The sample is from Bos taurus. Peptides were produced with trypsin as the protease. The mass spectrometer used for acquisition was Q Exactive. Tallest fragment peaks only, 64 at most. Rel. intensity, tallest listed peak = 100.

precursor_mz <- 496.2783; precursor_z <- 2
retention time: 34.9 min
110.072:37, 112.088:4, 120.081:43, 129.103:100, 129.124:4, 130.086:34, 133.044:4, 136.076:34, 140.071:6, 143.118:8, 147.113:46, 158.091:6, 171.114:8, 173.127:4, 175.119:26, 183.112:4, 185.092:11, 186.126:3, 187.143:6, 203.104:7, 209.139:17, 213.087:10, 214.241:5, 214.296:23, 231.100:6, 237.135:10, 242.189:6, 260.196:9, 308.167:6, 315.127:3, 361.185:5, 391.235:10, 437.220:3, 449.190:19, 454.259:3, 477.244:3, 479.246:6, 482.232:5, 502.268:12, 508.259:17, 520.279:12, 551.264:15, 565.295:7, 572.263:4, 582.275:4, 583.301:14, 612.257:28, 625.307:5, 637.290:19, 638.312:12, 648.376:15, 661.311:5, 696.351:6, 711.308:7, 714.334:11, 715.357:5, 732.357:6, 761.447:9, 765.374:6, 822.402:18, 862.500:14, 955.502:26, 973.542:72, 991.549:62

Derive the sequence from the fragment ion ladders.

Precursor m/z 496.2783 at 2+ works out to 990.542 Da neutral mass.

The y series goes from the C-terminus, and its starting value is water plus a proton (19.018):
y1 147.113: +128.095 = K
y2 260.196: +113.083 = L/I
y3 391.235: +131.039 = M
y4 520.279: +129.044 = E
y5 648.376: +128.097 = K
y6 761.447: +113.071 = L/I
y7 862.500: +101.053 = T
End of the y ladder to MH+: 129.05 = E

b series | from N-terminus | start H+ (1.007):
b2 231.100: +230.093 = possibly E + T, or M + V (order not shown)
b 732.357: +501.257 = a stretch of undetermined residues
Subtract the last b ion from the whole peptide (MH+, less water): 241.18 = possibly K + L/I (order not shown)

Calculated mass 990.542 Da; matched peptide ETLKEMIK. The ladders do not distinguish L from I.

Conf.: 99%
Peak assignments:
147.113  y1 +K
260.196  y2 +I
391.235  y3 +M
520.279  y4 +E
648.376  y5 +K
761.447  y6 +L
862.500  y7 +T
231.100  b2 +ET
732.357  b6
129.103  y1-H2O
130.086  y1-NH3
502.268  y4-H2O
213.087  b2-H2O
454.259  b4-H2O
583.301  b5-H2O
203.104  a2
991.549  precursor